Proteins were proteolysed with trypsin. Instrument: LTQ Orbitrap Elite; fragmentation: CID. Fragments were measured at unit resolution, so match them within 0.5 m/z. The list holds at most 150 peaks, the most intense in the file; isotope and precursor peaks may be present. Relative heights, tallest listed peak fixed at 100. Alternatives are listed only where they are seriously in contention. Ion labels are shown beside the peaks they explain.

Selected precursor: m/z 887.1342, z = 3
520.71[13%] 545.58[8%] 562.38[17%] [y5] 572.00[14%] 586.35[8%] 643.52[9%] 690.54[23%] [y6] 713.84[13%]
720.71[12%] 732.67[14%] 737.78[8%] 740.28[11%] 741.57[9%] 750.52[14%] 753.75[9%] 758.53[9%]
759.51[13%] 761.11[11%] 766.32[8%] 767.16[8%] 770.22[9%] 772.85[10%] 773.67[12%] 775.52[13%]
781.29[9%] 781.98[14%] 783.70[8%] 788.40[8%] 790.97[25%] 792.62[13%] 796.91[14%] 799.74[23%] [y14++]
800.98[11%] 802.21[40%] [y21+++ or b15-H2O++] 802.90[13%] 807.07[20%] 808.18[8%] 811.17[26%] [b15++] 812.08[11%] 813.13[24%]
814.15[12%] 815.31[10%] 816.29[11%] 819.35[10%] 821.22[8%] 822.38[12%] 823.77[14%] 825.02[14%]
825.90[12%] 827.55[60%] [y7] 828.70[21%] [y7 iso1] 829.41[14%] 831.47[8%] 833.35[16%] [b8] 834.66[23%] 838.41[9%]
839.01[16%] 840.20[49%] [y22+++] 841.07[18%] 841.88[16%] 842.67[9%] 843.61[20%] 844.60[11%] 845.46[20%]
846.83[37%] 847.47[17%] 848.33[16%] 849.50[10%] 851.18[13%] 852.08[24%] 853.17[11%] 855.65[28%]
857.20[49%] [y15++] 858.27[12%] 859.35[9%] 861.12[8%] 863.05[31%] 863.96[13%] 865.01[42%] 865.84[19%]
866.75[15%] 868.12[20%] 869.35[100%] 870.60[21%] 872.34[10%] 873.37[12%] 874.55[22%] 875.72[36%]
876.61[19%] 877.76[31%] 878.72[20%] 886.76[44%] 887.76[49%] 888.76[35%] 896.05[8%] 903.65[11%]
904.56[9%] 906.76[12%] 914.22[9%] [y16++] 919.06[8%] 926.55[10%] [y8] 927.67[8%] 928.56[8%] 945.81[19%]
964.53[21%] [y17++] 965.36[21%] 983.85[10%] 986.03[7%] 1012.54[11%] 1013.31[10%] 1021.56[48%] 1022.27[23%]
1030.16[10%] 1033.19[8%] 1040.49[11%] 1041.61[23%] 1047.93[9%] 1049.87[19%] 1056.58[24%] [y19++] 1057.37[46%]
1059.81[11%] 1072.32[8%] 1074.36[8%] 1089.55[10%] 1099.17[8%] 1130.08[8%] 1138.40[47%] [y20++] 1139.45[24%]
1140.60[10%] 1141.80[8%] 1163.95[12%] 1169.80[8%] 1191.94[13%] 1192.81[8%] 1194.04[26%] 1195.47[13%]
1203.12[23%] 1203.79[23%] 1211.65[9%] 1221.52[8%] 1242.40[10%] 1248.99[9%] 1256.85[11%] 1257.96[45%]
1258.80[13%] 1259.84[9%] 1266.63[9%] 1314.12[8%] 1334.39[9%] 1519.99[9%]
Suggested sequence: AAIEYAITNDRDSVTLVHKGNIMK - confident
Molecular formula: C115H191N33O37S
Share of listed intensity explained: 17%
Bonds covered: 12 of 23
Measured neutral mass: 2658.381 Da
Order not fixed by the main ion series: I3-E4, A6-I7, R11-T15, G20-K24